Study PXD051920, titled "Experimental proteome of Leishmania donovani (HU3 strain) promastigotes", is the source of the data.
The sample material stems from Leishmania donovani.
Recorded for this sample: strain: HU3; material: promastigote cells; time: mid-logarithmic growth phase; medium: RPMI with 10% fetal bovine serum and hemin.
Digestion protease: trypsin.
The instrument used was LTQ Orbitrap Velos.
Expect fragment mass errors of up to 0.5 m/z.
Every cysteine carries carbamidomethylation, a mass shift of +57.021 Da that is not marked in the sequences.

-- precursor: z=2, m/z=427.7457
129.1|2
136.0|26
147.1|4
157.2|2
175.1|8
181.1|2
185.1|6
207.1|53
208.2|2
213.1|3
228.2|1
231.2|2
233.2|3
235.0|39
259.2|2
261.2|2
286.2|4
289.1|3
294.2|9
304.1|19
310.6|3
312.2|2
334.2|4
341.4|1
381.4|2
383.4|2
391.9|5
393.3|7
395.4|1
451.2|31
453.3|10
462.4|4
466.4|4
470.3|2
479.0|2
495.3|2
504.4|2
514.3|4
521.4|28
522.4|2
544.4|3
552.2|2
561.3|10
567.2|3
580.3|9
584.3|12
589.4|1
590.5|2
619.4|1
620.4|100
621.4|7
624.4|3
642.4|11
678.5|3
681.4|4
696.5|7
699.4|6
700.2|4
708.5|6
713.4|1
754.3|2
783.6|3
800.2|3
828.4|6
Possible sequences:
#1 AYVQVFK, confident, 99%
Mods: none
Elemental formula: C42H63N9O10
Calculated mass: 853.4698 Da
Precursor mass error: +8.3 ppm
Bonds covered: 6 of 6
Precursor neutral mass: 853.477 Da
Fragment matches:
* 136.0 = imm. Y
* 147.1 = y1
* 207.1 = a2
* 235.0 = b2
* 261.2 = y4^2
* 294.2 = y2
* 334.2 = b3
* 393.3 = y3
* 462.4 = b4
* 521.4 = y4
* 522.4 = y4 M+1
* 544.4 = b5-17
* 561.3 = b5
* 620.4 = y5
* 621.4 = y5 M+1
* 708.5 = b6
* 783.6 = y6